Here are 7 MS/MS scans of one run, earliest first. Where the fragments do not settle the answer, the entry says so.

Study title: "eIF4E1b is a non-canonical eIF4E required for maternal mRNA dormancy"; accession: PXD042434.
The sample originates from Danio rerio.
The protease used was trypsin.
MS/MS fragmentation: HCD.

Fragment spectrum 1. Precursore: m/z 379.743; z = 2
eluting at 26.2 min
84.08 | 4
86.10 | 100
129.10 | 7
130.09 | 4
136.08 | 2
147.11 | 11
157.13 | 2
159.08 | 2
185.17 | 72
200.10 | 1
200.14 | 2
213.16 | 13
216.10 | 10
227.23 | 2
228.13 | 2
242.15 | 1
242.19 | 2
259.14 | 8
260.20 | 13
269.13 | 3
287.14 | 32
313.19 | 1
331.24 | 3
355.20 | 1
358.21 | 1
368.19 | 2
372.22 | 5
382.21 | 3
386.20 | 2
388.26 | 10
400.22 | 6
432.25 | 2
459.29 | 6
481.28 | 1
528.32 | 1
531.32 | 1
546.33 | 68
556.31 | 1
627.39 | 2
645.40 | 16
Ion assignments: 84.08 is immonium K-NH3; 86.10 is immonium L/I; 129.10 is y1-H2O; 130.09 is y1-NH3; 147.11 is y1; 159.08 is internal SA; 185.17 is a2; 200.10 is internal AGA; 213.16 is b2; 216.10 is internal SAG; 242.15 is internal GAI; 242.19 is y2-H2O; 260.20 is y2; 287.14 is internal SAGA; 313.19 is internal AGAI; 331.24 is y3; 388.26 is y4; 459.29 is y5; 481.28 is b6-H2O; 528.32 is y6-H2O; 546.33 is y6; 627.39 is y7-H2O; 645.40 is y7
Rank 1: LVSAGAIK
Probability correct: 99%
Not ruled out: -

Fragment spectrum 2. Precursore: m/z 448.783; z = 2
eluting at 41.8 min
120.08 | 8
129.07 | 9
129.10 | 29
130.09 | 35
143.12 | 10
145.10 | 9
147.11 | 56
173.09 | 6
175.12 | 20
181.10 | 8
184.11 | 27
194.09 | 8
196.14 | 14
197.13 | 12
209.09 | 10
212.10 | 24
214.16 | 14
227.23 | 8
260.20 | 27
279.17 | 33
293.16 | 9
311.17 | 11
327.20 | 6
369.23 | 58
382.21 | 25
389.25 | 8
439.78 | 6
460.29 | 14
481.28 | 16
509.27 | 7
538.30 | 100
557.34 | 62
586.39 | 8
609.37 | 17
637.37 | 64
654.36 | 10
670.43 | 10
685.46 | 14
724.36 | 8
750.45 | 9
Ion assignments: no assignments
Rank 1: not identified

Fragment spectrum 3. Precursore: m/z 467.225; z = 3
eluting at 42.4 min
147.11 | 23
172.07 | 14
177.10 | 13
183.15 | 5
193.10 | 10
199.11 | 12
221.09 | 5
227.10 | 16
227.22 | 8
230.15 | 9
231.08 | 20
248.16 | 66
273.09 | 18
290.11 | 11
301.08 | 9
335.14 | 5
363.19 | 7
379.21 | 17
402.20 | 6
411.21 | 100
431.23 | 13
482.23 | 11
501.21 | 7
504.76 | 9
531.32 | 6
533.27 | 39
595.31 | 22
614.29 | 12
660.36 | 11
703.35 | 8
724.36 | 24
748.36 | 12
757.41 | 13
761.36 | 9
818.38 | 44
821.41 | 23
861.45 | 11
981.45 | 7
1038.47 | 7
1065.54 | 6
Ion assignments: no assignments
Rank 1: unknown

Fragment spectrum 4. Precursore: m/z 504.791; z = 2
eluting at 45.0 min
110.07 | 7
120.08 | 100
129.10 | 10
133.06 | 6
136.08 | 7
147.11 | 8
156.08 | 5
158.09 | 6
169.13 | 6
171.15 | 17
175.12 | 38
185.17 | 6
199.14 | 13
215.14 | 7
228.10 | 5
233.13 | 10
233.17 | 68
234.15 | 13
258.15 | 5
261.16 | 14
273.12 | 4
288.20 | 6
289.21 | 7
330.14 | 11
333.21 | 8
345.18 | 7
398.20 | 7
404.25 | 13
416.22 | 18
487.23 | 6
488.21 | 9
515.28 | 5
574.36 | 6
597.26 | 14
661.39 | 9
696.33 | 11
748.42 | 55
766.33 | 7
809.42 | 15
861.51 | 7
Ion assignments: 120.08 is immonium F; 129.10 is y1-H2O; 147.11 is y1; 233.17 is a2; 234.15 is y2; 258.15 is internal SAV; 261.16 is b2; 333.21 is y3; 345.18 is internal SSAV; 404.25 is y4; 574.36 is y6; 661.39 is y7; 748.42 is y8; 861.51 is y9
Rank 1: FLSSAVAVSK
Probability correct: 99%
Not ruled out: -

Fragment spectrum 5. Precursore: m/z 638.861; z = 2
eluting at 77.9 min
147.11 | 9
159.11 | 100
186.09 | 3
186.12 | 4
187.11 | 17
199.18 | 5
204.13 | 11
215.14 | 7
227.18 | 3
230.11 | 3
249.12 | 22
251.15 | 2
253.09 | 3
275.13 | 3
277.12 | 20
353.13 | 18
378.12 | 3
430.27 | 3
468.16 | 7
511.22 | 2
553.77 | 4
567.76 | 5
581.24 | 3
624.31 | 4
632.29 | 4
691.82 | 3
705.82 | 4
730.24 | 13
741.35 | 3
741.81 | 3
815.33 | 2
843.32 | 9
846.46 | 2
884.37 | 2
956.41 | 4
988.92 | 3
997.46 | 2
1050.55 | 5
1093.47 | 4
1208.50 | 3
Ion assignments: 147.11 is y1; 199.18 is a2; 227.18 is b2; 430.27 is y4; 846.46 is y8; 1050.55 is y10
Rank 1: ILGFSEVTPSVK
Probability correct: 60%
Not ruled out: -

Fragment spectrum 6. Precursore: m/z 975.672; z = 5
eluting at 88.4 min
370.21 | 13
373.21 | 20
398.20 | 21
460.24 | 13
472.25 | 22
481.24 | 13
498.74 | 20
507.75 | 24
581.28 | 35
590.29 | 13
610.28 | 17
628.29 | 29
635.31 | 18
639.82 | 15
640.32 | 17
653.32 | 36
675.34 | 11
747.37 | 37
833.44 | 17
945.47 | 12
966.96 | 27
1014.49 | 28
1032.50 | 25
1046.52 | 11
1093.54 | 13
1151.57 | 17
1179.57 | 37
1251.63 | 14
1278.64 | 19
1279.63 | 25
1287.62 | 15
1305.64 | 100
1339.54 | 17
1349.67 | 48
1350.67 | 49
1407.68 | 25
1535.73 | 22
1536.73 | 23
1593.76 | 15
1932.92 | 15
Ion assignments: no assignments
Rank 1: none found

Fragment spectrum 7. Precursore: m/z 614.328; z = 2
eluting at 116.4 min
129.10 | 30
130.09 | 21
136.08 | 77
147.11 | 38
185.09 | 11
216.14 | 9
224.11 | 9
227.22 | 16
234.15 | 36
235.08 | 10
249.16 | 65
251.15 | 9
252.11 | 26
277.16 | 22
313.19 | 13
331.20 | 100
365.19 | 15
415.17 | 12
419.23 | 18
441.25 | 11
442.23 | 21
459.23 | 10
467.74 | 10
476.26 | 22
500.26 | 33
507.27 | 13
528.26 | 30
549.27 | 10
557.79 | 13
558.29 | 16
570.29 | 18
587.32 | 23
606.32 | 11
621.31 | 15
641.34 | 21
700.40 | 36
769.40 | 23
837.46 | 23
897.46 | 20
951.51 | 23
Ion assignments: no assignments
Rank 1: unassigned